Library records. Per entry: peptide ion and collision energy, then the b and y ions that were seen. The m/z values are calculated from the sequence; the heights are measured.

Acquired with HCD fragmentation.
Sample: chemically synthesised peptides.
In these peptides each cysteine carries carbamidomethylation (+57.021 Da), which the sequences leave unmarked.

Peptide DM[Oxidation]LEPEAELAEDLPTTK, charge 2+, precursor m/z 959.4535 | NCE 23
mz=147.1128, abundance=1, ion=y1
mz=263.0696, abundance=22, ion=b2
mz=376.1537, abundance=21, ion=b3
mz=446.2609, abundance=15, ion=y4
mz=505.1963, abundance=46, ion=b4
mz=559.3450, abundance=4, ion=y5
mz=674.3719, abundance=3, ion=y6
mz=707.3590, abundance=16, ion=y13++
mz=731.2916, abundance=2, ion=b6
mz=771.8803, abundance=2, ion=y14++
mz=802.3287, abundance=3, ion=b7
mz=803.4146, abundance=4, ion=y7
mz=828.4224, abundance=3, ion=y15++
mz=874.4517, abundance=7, ion=y8
mz=931.3713, abundance=4, ion=b8
mz=987.5357, abundance=6, ion=y9
mz=1044.4554, abundance=4, ion=b9
mz=1115.4926, abundance=2, ion=b10
mz=1116.5782, abundance=6, ion=y10
mz=1187.6154, abundance=5, ion=y11
mz=1244.5352, abundance=2, ion=b11
mz=1316.6580, abundance=2, ion=y12
mz=1359.5620, abundance=2, ion=b12
mz=1413.7108, abundance=100, ion=y13
mz=1472.6461, abundance=6, ion=b13
mz=1542.7534, abundance=8, ion=y14
mz=1655.8374, abundance=4, ion=y15

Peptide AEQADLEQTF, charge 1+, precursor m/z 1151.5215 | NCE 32
mz=166.0863, abundance=22, ion=y1
mz=201.0870, abundance=43, ion=b2
mz=267.1339, abundance=13, ion=y2
mz=329.1456, abundance=100, ion=b3
mz=395.1925, abundance=5, ion=y3
mz=400.1827, abundance=36, ion=b4
mz=515.2096, abundance=76, ion=b5
mz=628.2937, abundance=44, ion=b6
mz=757.3363, abundance=20, ion=b7
mz=885.3948, abundance=4, ion=b8

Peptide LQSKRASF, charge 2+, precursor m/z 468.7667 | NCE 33
mz=166.0863, abundance=14, ion=y1
mz=242.1499, abundance=13, ion=b2
mz=253.1183, abundance=3, ion=y2
mz=348.1954, abundance=3, ion=y6++
mz=386.2272, abundance=4, ion=b7++
mz=412.2247, abundance=11, ion=y7++
mz=480.2565, abundance=6, ion=y4
mz=608.3515, abundance=10, ion=y5
mz=695.3835, abundance=100, ion=y6
mz=823.4421, abundance=18, ion=y7

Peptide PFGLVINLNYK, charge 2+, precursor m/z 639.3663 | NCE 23
mz=147.1128, abundance=7, ion=y1
mz=245.1284, abundance=59, ion=b2
mz=302.1499, abundance=23, ion=b3
mz=310.1761, abundance=8, ion=y2
mz=415.2340, abundance=57, ion=b4
mz=424.2191, abundance=9, ion=y3
mz=514.3024, abundance=52, ion=b5
mz=537.3031, abundance=6, ion=y4
mz=590.8398, abundance=9, ion=y10++
mz=627.3865, abundance=22, ion=b6
mz=651.3461, abundance=34, ion=y5
mz=741.4294, abundance=4, ion=b7
mz=764.4301, abundance=74, ion=y6
mz=854.5134, abundance=4, ion=b8
mz=863.4985, abundance=78, ion=y7
mz=968.5564, abundance=4, ion=b9
mz=976.5826, abundance=11, ion=y8
mz=1033.6040, abundance=100, ion=y9
mz=1131.6198, abundance=3, ion=b10
mz=1180.6725, abundance=27, ion=y10

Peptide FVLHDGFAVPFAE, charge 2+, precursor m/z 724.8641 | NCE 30
mz=148.0604, abundance=14, ion=y1
mz=219.0975, abundance=24, ion=y2
mz=247.1441, abundance=2, ion=b2
mz=366.1660, abundance=11, ion=y3
mz=463.2187, abundance=94, ion=y4
mz=493.7584, abundance=3, ion=b9++
mz=497.2871, abundance=8, ion=b4
mz=542.2847, abundance=5, ion=b10++
mz=562.2871, abundance=5, ion=y5
mz=612.3140, abundance=7, ion=b5
mz=669.3355, abundance=4, ion=b6
mz=816.4039, abundance=13, ion=b7
mz=887.4410, abundance=62, ion=b8
mz=986.5094, abundance=100, ion=b9
mz=1202.5841, abundance=2, ion=y11
mz=1230.6306, abundance=6, ion=b11

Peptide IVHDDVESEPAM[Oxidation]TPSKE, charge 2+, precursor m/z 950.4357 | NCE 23
mz=350.2187, abundance=22, ion=b3
mz=460.2402, abundance=24, ion=y4
mz=465.2456, abundance=8, ion=b4
mz=561.2878, abundance=9, ion=y5
mz=580.2725, abundance=9, ion=b5
mz=679.3409, abundance=14, ion=b6
mz=808.3835, abundance=11, ion=b7
mz=844.3594, abundance=100, ion=y15++
mz=876.4131, abundance=32, ion=y8
mz=893.8936, abundance=18, ion=y16++
mz=1024.4581, abundance=24, ion=b9
mz=1092.4878, abundance=13, ion=y10
mz=1221.5304, abundance=14, ion=y11
mz=1339.5835, abundance=11, ion=b12
mz=1440.6311, abundance=10, ion=b13
mz=1550.6527, abundance=17, ion=y14

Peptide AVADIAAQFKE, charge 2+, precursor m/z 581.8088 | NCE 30
mz=148.0604, abundance=5, ion=y1
mz=171.1128, abundance=100, ion=b2
mz=242.1499, abundance=19, ion=b3
mz=276.1554, abundance=20, ion=y2
mz=357.1768, abundance=38, ion=b4
mz=403.7240, abundance=4, ion=y7++
mz=423.2238, abundance=24, ion=y3
mz=470.2609, abundance=10, ion=b5
mz=541.2980, abundance=5, ion=b6
mz=551.2824, abundance=16, ion=y4
mz=612.3351, abundance=2, ion=b7
mz=622.3195, abundance=35, ion=y5
mz=693.3566, abundance=62, ion=y6
mz=740.3937, abundance=2, ion=b8
mz=806.4407, abundance=26, ion=y7
mz=887.4622, abundance=1, ion=b9
mz=921.4677, abundance=32, ion=y8
mz=992.5048, abundance=88, ion=y9
mz=1091.5731, abundance=2, ion=y10

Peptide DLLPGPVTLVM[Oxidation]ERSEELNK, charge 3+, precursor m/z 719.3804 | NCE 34
mz=147.1128, abundance=21, ion=y1
mz=229.1183, abundance=100, ion=b2
mz=261.1557, abundance=22, ion=y2
mz=342.2024, abundance=13, ion=b3
mz=374.2398, abundance=11, ion=y3
mz=439.2551, abundance=2, ion=b4
mz=503.2824, abundance=5, ion=y4
mz=625.8059, abundance=5, ion=y10++
mz=632.3250, abundance=3, ion=y5
mz=682.3480, abundance=8, ion=y11++
mz=719.3922, abundance=36, ion=b13++
mz=732.8718, abundance=34, ion=y12++
mz=782.4060, abundance=12, ion=y13++
mz=827.4294, abundance=24, ion=b15++
mz=830.9324, abundance=20, ion=y14++
mz=859.4431, abundance=35, ion=y15++
mz=875.4581, abundance=4, ion=y7
mz=907.9695, abundance=83, ion=y16++
mz=964.5115, abundance=4, ion=y17++
mz=1004.5007, abundance=4, ion=y8
mz=1151.5361, abundance=7, ion=y9
mz=1250.6045, abundance=5, ion=y10
mz=1363.6886, abundance=4, ion=y11

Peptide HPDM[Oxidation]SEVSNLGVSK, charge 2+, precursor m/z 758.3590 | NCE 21
mz=147.1128, abundance=2, ion=y1
mz=234.1448, abundance=12, ion=y2
mz=235.1190, abundance=74, ion=b2
mz=333.2133, abundance=2, ion=y3
mz=350.1459, abundance=4, ion=b3
mz=390.2347, abundance=6, ion=y4
mz=503.3188, abundance=1, ion=y5
mz=563.7453, abundance=2, ion=b10++
mz=592.2560, abundance=4, ion=b11++
mz=617.3617, abundance=1, ion=y6
mz=641.7902, abundance=2, ion=b12++
mz=685.3063, abundance=4, ion=b13++
mz=689.8296, abundance=100, ion=y13++
mz=704.3937, abundance=4, ion=y7
mz=713.2559, abundance=2, ion=b6
mz=803.4622, abundance=3, ion=y8
mz=812.3243, abundance=2, ion=b7
mz=1013.3993, abundance=2, ion=b9
mz=1019.5367, abundance=2, ion=y10
mz=1126.4834, abundance=5, ion=b10
mz=1166.5721, abundance=7, ion=y11
mz=1183.5048, abundance=5, ion=b11
mz=1281.5991, abundance=63, ion=y12
mz=1282.5732, abundance=23, ion=b12
mz=1369.6052, abundance=3, ion=b13
mz=1378.6519, abundance=6, ion=y13

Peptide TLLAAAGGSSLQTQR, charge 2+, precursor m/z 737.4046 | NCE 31
mz=175.1190, abundance=5, ion=y1
mz=215.1390, abundance=46, ion=b2
mz=303.1775, abundance=1, ion=y2
mz=328.2231, abundance=25, ion=b3
mz=399.2602, abundance=11, ion=b4
mz=404.2252, abundance=10, ion=y3
mz=470.2973, abundance=9, ion=b5
mz=502.7596, abundance=2, ion=y10++
mz=532.2838, abundance=8, ion=y4
mz=538.2782, abundance=1, ion=y11++
mz=541.3344, abundance=3, ion=b6
mz=630.3387, abundance=1, ion=y13++
mz=645.3679, abundance=6, ion=y5
mz=732.3999, abundance=9, ion=y6
mz=819.4319, abundance=9, ion=y7
mz=876.4534, abundance=28, ion=y8
mz=933.4749, abundance=100, ion=y9
mz=1004.5120, abundance=73, ion=y10
mz=1075.5491, abundance=57, ion=y11
mz=1146.5862, abundance=39, ion=y12
mz=1259.6703, abundance=10, ion=y13

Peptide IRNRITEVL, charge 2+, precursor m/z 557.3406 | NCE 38
mz=132.1019, abundance=12, ion=y1
mz=231.1703, abundance=9, ion=y2
mz=270.1924, abundance=4, ion=b2
mz=270.6719, abundance=14, ion=b4++
mz=327.2139, abundance=1, ion=b5++
mz=360.2129, abundance=6, ion=y3
mz=377.7378, abundance=3, ion=b6++
mz=384.2354, abundance=1, ion=b3
mz=442.2591, abundance=39, ion=b7++
mz=491.7932, abundance=6, ion=b8++
mz=500.7986, abundance=100, ion=y8++
mz=540.3365, abundance=2, ion=b4
mz=730.4457, abundance=2, ion=y6
mz=844.4887, abundance=13, ion=y7